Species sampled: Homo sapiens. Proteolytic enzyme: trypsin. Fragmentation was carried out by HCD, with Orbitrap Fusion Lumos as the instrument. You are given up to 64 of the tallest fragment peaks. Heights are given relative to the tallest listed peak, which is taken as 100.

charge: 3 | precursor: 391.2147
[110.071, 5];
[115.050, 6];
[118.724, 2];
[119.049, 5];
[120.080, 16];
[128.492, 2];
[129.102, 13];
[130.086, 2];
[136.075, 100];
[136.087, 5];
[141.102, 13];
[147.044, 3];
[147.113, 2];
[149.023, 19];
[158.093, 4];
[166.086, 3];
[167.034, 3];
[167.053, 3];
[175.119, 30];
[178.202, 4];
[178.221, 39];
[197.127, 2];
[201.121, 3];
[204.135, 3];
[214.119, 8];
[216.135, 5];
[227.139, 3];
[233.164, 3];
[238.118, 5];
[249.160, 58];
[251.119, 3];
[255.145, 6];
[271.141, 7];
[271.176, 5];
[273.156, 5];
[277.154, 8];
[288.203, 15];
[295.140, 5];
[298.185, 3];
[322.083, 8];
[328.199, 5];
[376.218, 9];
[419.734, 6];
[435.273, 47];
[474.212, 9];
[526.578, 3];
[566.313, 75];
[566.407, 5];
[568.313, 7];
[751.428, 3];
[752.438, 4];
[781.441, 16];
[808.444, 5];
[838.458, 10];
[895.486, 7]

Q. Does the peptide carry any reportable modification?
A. Yes. Modification(s): a diglycine remnant of ubiquitin on K4.

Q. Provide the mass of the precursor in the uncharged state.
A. That works out to 1170.622 Da: (m/z − 1.00728) × 3.

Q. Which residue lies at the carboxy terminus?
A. Arginine, i.e. R.

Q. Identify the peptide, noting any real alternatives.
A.
- YISK[+114.0429]MFLR (very high)

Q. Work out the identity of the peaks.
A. 136.075 [immonium Y], 566.313 [y4], 249.160 [a2], 435.273 [y3], 175.119 [y1], 120.080 [immonium F], 288.203 [y2], 277.154 [b2], 895.486 [y6], 271.176 [y2-NH3], 808.444 [y5], 158.093 [y1-NH3], 201.121 [internal-IS]

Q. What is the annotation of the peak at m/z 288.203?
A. m/z 288.203 is labelled y2, which refers to the last 2 residues (LR), charge 1+.